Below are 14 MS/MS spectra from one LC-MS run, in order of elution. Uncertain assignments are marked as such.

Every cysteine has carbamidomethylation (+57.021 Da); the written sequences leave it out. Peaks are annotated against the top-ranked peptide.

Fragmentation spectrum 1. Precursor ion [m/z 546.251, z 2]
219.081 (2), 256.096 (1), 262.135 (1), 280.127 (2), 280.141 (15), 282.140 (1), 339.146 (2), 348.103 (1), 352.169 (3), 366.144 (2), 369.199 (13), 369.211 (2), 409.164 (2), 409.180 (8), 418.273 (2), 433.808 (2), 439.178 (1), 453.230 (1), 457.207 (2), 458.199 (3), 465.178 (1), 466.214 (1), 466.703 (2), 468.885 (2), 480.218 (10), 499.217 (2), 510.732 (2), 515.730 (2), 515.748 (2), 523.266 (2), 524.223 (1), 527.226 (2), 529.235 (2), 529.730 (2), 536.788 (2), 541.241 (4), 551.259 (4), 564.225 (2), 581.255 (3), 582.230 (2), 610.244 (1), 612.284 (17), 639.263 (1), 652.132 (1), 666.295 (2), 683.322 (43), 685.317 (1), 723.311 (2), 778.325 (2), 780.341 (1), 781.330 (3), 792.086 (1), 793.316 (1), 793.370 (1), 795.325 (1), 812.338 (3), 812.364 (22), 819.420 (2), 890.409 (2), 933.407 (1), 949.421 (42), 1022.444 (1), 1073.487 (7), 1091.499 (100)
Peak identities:
262.135,b3-18
280.141,b3
352.169,y3-17
369.199,y3
409.180,b4
466.214,y9-18^2+
466.703,y9-17^2+
480.218,b5
510.732,y10^2+
524.223,y5-17
541.241,y5
551.259,b6
612.284,y6
666.295,y7-17
683.322,y7
723.311,b8
780.341,b9
795.325,y8-17
812.364,y8
949.421,y9
1091.499,parent
Likeliest peptide: AAHEAAGN[Deamidated]GHR
Probability: 95%
Mods: deamidation on N8
Explained intensity: 79%
Measured neutral mass: 1090.487 Da

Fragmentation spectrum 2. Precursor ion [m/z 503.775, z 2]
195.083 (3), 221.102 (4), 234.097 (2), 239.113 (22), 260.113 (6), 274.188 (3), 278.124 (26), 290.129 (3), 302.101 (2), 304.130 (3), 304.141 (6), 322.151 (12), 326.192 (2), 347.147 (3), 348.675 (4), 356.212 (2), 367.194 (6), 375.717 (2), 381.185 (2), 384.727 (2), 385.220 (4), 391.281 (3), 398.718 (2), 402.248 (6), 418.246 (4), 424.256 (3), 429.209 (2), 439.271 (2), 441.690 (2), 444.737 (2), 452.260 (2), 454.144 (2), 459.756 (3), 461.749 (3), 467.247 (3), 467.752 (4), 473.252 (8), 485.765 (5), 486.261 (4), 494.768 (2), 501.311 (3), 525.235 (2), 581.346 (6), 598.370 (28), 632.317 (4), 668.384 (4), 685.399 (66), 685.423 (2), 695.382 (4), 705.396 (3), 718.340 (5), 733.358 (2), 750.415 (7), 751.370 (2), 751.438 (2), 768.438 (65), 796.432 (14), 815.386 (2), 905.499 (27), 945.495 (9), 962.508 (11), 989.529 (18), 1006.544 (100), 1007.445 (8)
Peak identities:
221.102,b2-18
239.113,b2
274.188,y2
304.141,b3-18
322.151,b3
375.717,y7-18^2+
384.727,y7^2+
385.220,y3-17
402.248,y3
424.256,int(PVQV)
444.737,y8-17^2+
494.768,parent-18^2+
501.311,y4
581.346,y5-17
598.370,y5
668.384,y6-17
685.399,y6
733.358,b7
750.415,y7-18
768.438,y7
905.499,y8
1006.544,parent
Likeliest peptide: THT[Dehydrated]SPVQVR
Probability: 90%
Mods: dehydration on T3
Explained intensity: 66%
Measured neutral mass: 1005.535 Da

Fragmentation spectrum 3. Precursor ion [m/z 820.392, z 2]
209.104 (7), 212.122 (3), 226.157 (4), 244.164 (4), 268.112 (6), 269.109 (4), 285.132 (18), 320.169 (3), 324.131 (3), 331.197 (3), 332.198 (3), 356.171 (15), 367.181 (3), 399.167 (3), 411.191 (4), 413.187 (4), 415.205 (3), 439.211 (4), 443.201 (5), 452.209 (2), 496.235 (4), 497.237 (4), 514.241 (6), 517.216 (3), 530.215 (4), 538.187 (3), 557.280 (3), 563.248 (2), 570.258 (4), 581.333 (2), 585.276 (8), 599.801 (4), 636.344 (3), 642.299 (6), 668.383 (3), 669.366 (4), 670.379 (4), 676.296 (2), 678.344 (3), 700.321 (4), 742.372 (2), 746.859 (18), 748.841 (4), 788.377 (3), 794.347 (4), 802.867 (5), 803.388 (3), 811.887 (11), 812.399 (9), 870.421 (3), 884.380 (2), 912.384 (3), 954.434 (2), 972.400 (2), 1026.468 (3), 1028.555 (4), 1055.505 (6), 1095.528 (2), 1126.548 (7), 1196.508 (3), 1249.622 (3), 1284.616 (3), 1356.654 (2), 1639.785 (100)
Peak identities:
244.164,y2
285.132,b2
331.197,y3
356.171,b3
415.205,a4
443.201,b4
496.235,b5-18
514.241,b5
557.280,a6
581.333,y5
585.276,b6
642.299,b7
668.383,y6
746.859,y15^2+
811.887,parent-17^2+
870.421,y8
972.400,b10
1055.505,y10
1126.548,y11
1196.508,b12
1284.616,y13
1639.785,parent
Likeliest peptide: FHASAAGQSDSHLSPK
Probability: 99%
Mods: none
Explained intensity: 61%
Measured neutral mass: 1638.769 Da

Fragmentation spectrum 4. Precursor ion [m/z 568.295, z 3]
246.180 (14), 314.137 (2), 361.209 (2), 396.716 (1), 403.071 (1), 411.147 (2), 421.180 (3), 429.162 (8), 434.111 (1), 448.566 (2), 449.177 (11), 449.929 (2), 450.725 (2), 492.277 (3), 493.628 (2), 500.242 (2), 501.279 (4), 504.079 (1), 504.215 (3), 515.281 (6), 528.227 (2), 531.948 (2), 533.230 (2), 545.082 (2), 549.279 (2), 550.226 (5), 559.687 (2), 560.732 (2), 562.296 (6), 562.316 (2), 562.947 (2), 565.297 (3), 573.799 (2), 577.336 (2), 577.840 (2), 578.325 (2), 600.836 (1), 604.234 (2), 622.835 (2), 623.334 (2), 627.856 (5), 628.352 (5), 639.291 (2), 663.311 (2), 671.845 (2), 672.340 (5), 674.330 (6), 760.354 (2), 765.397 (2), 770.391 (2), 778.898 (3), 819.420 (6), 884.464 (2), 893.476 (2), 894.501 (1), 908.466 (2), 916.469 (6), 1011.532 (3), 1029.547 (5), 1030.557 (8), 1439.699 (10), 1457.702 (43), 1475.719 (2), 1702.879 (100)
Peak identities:
246.180,y2
314.137,int(PTD)
361.209,y3
421.180,a4
429.162,int(PTDD)
449.177,b4
515.281,b9^2+
528.227,int(PTDDV)
550.226,b5
562.296,parent-18^3+
577.336,y10^2+
577.840,y10^2+ 13C
627.856,y11^2+
663.311,b6
671.845,b12^2+
674.330,y6
770.391,y7-17
778.898,b14^2+
819.420,b7
884.464,y8
916.469,b8
1011.532,b9-18
1029.547,b9
1439.699,b13-18
1457.702,b13
1702.879,parent
Likeliest peptide: [Glu->pyro-Glu]-EAEHTIRPIPTDDVK
Probability: 75%
Other candidates: none of these - 25%
Measured neutral mass: 1701.863 Da

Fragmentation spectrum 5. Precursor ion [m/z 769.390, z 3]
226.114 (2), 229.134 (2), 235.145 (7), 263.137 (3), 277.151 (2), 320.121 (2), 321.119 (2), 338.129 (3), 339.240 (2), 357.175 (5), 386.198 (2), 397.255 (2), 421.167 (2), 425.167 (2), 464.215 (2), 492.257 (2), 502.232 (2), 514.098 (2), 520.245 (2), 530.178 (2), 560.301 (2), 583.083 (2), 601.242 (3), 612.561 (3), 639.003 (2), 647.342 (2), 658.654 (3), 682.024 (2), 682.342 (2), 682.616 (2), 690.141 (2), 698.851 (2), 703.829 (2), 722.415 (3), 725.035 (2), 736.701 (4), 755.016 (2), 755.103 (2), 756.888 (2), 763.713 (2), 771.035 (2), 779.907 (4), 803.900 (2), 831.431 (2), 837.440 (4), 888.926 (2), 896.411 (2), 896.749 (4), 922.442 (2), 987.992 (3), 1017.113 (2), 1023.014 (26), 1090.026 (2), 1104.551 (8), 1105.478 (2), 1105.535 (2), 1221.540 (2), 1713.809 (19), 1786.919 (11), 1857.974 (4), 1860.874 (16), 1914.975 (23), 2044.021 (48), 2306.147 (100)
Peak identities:
235.145,a2
263.137,b2
357.175,int(DIQ)
502.232,b5-18
520.245,b5
647.342,y6
756.888,b14-18^2+
763.713,parent-17^3+
779.907,y14^2+
1786.919,y16
1857.974,y17
1914.975,y18
2044.021,y19
2306.147,parent
Likeliest peptide: VYEGAIDDKPTNKVEDIQGSK
Probability: 55%
Other candidates: none of these - 45%
Measured neutral mass: 2305.148 Da

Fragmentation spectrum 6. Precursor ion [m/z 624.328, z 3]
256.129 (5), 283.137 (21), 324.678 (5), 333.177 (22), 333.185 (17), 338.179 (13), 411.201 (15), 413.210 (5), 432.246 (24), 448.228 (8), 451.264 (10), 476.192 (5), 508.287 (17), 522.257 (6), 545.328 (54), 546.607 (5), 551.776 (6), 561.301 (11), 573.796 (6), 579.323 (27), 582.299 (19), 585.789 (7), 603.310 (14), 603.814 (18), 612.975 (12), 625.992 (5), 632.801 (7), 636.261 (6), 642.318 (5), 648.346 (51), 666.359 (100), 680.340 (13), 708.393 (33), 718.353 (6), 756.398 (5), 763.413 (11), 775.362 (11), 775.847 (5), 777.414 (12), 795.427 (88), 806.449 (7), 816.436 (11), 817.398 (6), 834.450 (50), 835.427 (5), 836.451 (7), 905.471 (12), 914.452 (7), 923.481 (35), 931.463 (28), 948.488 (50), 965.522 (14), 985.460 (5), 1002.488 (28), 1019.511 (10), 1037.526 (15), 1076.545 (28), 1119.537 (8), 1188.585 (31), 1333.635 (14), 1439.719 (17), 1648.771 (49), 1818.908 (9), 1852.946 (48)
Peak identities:
256.129,int(ASP)
324.678,b7-18^2+
333.177,y3
338.179,b3
411.201,int(PANQ)
432.246,y4
451.264,b4
508.287,b5
545.328,y5
579.323,b6
582.299,b12^2+
603.310,y11^2+
603.814,y11^2+ 13C
648.346,b7-18
666.359,b7
708.393,y6
763.413,b8
777.414,y7-18
795.427,y7
806.449,a9
816.436,b9-18
834.450,b9
905.471,y8-18
923.481,y8
931.463,b10-17
948.488,b10
1019.511,y9-18
1037.526,y9
1076.545,b11
1188.585,y11-17
1439.719,b14
Likeliest peptide: TVHIGASPANQSYLVADK
Probability: 99%
Mods: none
Explained intensity: 69%
Measured neutral mass: 1869.962 Da

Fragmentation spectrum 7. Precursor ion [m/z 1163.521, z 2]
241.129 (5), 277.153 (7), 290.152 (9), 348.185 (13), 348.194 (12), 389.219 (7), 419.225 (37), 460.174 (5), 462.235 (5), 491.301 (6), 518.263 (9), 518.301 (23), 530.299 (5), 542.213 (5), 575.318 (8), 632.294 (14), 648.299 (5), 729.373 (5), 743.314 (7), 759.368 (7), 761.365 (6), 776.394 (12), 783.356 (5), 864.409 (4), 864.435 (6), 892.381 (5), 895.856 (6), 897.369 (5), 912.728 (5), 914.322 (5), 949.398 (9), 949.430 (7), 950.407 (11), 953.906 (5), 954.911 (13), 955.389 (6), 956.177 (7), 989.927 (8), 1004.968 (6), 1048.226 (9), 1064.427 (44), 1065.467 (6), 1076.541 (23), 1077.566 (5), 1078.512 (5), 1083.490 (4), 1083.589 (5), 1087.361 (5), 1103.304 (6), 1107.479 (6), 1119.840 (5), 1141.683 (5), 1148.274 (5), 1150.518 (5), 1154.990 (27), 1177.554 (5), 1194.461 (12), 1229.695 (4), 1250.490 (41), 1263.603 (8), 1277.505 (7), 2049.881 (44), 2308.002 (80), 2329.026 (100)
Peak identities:
277.153,b2
348.194,b3
389.219,y3
419.225,b4
518.263,y4
518.301,b5
575.318,b6
632.294,y5
759.368,b8-17
776.394,b8
892.381,y7
895.856,y17-18^2+
949.398,y8
989.927,y19^2+
1064.427,y9
1076.541,b11
1154.990,parent-17^2+
1250.490,y11
2049.881,y20
Likeliest peptide: LYAAVGSNSNVGEN[Deamidated]GMENEVDR
Probability: 98%
Mods: deamidation on N14
Explained intensity: 43%
Measured neutral mass: 2325.027 Da

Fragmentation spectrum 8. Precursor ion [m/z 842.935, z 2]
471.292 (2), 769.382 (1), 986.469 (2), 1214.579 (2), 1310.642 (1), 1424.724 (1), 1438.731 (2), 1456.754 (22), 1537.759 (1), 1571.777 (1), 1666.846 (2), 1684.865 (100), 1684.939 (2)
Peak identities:
471.292,y4
769.382,b7
1214.579,b11
1424.724,b13
1438.731,y13-18
1456.754,y13
1571.777,y14
1684.865,parent
Likeliest peptide: IDPETGRPAYNPLNK
Probability: 90%
Mods: none
Explained intensity: 95%
Measured neutral mass: 1683.855 Da

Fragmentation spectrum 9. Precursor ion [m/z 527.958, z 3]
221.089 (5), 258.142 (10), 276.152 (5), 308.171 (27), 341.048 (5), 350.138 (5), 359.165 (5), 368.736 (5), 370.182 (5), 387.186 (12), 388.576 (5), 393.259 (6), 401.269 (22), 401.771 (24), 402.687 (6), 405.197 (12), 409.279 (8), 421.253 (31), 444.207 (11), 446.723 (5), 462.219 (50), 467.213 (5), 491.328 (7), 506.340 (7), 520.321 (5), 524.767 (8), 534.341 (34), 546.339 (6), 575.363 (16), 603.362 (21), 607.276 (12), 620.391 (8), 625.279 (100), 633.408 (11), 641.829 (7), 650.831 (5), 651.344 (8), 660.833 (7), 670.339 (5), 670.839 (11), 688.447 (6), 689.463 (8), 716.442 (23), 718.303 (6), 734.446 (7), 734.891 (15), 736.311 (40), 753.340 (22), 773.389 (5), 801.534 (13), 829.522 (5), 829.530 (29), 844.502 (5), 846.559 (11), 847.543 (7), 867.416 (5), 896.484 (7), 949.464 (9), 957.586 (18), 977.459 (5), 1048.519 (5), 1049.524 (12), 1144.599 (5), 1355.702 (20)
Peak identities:
221.089,int(YG)
258.142,y2-18
276.152,y2
308.171,int(LGH)
387.186,y3-18
393.259,a4
405.197,y3
409.279,int(LVT[Dehydrated]L)
421.253,b4
444.207,y4-18
462.219,y4
506.340,a5
524.767,y9^2+
534.341,b5
607.276,y5-18
625.279,y5
633.408,b6
688.447,a7
716.442,b7
734.891,y13^2+
736.311,y6-17
753.340,y6
801.534,a8
829.530,b8
949.464,y8
957.586,b9
1048.519,y9
1144.599,y10-17
1355.702,y12
Likeliest peptide: LLGHLVT[Dehydrated]LQYGEEK
Probability: 80%
Other candidates: none of these - 20%
Measured neutral mass: 1580.852 Da

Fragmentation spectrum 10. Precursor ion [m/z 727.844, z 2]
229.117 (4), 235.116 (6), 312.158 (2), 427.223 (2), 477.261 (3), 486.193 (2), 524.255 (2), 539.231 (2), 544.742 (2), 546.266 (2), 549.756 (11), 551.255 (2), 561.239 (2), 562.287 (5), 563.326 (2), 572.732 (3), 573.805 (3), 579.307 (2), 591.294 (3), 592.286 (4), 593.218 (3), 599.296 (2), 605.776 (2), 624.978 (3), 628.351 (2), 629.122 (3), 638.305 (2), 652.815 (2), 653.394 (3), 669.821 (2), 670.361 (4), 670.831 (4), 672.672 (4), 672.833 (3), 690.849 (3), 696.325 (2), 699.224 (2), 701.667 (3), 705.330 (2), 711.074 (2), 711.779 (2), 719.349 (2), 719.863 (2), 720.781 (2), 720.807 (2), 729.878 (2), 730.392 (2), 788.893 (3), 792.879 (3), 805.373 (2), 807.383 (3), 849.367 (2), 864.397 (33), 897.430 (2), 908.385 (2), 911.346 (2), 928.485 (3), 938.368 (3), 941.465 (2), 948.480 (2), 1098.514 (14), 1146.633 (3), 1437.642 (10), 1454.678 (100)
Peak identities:
229.117,b2
524.255,y3
549.756,y9^2+
591.294,b5
638.305,y5
864.397,y7
1098.514,y9
1454.678,parent
Likeliest peptide: DLQPHPEGGWYR
Probability: 45%
Other candidates: none of these - 55%
Measured neutral mass: 1453.673 Da

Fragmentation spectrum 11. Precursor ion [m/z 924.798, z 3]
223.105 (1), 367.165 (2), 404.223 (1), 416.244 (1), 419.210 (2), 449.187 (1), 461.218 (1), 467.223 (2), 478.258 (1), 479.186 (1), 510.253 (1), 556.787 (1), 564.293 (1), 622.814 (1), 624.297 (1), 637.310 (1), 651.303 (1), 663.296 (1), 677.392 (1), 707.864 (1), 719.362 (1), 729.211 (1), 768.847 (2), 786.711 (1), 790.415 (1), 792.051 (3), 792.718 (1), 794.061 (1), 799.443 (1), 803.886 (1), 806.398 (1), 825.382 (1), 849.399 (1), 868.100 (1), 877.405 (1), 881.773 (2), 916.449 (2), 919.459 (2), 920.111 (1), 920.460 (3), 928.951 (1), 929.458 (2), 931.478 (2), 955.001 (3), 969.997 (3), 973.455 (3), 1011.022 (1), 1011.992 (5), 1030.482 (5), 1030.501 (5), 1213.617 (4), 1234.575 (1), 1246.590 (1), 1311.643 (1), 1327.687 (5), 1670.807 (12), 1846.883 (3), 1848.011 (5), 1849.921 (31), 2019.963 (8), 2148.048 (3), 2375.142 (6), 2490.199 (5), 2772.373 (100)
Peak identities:
404.223,y4
478.258,b5-18
556.787,b10-17^2+
622.814,b11^2+
707.864,y14^2+
806.398,b16-18^2+
928.951,y19^2+
929.458,y19^2+ 13C
973.455,y9
1030.482,y10
1030.501,b9
1327.687,y13
2019.963,y20
2148.048,y21
2772.373,parent
Likeliest peptide: LGIDPEKYNVN[Deamidated]GGSIAIGHPFGMTGAR
Probability: 80%
Other candidates: none of these - 20%
Measured neutral mass: 2771.372 Da

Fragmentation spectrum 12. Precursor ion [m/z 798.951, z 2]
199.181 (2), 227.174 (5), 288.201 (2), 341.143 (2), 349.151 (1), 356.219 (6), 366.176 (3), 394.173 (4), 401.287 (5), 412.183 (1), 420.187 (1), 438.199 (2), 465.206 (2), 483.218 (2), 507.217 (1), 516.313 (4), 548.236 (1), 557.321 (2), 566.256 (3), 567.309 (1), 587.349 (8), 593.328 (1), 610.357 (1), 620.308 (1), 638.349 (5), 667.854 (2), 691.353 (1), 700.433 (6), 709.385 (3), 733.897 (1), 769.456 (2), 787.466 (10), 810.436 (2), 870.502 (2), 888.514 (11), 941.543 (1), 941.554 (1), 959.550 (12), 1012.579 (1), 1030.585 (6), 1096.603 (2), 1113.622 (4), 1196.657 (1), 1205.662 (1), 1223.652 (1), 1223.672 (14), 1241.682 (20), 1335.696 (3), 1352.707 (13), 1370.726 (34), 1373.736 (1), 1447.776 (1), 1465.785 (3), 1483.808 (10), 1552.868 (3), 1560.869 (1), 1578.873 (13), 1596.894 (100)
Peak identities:
199.181,a2
227.174,b2
288.201,y2
341.143,int(EQT[Dehydrated])
356.219,b3
401.287,y3
412.183,int(EQT[Dehydrated]A)
516.313,y4
557.321,y11^2+
567.309,b5
587.349,y5
610.357,a6
638.349,b6
700.433,y6
709.385,b7
733.897,y14-17^2+
769.456,y7-18
787.466,y7
810.436,b8
870.502,y8-18
888.514,y8
941.543,y9-18
959.550,y9
1012.579,y10-18
1030.585,y10
1096.603,y11-17
1113.622,y11
1223.672,y12-18
1241.682,y12
1352.707,y13-18
1370.726,y13
1465.785,y14-18
1483.808,y14
1596.894,parent
Likeliest peptide: IIEQT[Dehydrated]AATSLADILR
Probability: 90%
Mods: dehydration on T5
Explained intensity: 85%
Measured neutral mass: 1595.887 Da

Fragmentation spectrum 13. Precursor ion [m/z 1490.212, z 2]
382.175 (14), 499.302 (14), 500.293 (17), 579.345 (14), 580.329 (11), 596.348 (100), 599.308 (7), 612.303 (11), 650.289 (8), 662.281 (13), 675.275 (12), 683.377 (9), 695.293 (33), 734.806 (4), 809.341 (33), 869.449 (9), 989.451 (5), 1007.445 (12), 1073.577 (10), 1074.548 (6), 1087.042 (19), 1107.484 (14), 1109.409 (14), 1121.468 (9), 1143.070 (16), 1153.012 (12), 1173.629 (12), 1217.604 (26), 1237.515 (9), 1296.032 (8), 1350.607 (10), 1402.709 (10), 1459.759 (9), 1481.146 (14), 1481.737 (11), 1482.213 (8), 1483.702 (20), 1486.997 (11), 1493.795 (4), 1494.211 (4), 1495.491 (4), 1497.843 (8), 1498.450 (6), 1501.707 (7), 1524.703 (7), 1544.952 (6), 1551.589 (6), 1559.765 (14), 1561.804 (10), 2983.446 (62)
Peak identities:
499.302,y5
596.348,y6
683.377,y7
695.293,b6
809.341,b7
869.449,y9
1121.468,b10
1143.070,y23^2+
1559.765,y16
Likeliest peptide: AEEFAFNPSQDLATGNLTGFN[Deamidated]ASPPVAGR
Probability: 75%
Other candidates: AEEFAFNPSQDLATGN[Deamidated]LTGFNASPPVAGR - 10%; none of these - 15%
Measured neutral mass: 2978.409 Da

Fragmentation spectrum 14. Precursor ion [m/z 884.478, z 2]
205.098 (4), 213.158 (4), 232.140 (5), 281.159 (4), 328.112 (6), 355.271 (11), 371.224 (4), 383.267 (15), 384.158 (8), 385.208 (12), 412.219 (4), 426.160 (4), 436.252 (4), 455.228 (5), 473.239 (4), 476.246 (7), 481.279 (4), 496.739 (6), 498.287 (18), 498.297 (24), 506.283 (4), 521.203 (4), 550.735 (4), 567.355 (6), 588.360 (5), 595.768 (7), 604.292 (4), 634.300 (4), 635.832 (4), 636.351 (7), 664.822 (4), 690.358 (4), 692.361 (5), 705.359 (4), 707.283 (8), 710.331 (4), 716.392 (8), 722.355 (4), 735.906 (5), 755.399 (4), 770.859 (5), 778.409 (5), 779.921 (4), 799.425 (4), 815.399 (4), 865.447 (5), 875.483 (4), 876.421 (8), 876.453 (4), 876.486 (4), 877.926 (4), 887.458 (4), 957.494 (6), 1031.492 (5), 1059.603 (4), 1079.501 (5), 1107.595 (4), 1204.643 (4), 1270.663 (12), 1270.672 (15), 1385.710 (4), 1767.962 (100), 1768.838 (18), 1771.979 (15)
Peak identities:
213.158,b2
355.271,a4
383.267,b4
498.297,b5
635.832,y12^2+
692.361,b7-18
716.392,y6
778.409,y15^2+
875.483,parent-18^2+
1270.663,y12
1385.710,y13
1767.962,parent
Likeliest peptide: LVGLDPDTAGLEIIN[Deamidated]AR
Probability: 30%
Other candidates: none of these - 70%
Measured neutral mass: 1766.941 Da

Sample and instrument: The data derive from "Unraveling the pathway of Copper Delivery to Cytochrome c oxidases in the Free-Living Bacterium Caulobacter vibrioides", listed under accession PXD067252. Organism: Caulobacter vibrioides NA1000. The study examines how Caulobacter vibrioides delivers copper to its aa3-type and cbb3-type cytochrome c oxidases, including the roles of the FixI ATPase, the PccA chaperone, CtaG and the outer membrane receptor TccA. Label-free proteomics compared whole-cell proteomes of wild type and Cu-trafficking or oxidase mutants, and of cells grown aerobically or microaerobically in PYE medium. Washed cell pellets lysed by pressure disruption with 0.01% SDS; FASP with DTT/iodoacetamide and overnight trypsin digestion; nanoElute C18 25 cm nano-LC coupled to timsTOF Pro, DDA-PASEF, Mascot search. Sample conditions: strain: NA1000; material: whole cells. The protein sample was treated with trypsin for digestion. The instrument was timsTOF Pro.